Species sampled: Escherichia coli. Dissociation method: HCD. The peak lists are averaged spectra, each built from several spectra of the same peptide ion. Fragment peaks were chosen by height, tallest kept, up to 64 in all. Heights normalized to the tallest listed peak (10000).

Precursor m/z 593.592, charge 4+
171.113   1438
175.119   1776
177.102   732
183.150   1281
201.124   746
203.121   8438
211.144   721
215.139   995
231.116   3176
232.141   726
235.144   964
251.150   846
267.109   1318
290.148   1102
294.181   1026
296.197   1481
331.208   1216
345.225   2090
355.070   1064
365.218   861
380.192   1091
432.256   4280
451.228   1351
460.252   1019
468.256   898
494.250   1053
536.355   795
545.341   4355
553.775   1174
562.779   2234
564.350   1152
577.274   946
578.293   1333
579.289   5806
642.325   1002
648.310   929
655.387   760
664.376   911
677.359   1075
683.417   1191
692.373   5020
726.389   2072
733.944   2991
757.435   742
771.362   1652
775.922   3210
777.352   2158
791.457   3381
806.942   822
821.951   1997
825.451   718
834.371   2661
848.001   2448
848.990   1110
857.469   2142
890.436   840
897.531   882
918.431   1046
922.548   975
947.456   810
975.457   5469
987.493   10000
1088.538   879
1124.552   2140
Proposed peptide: TPIEHVLDTGVRPINALLTVGR
P(correct): 99%
Modifications: none
Elemental formula: C105H179N31O31
Monoisotopic mass: 2370.3383 Da
Intensity explained: 28%
Bond coverage: 13 of 21
Protein match: Flagellum-specific ATP synthase (fliI, P52612)
Species: Escherichia coli
Order not fixed by the main ion series: P2-H5, G10-N15
Interpreted peaks:
175.119  y_1
232.141  y_2
331.208  y_3
432.256  y_4
545.341  y_5
683.417  y_13++
733.944  y_14++
791.457  y_15++
848.001  y_16++
897.531  y_17++
757.435  y_21+++
578.293  b_5
677.359  b_6
821.951  b_15++
857.469  b_16++
294.181  b_3-H2O
171.113  a_2
380.192  int(IEH)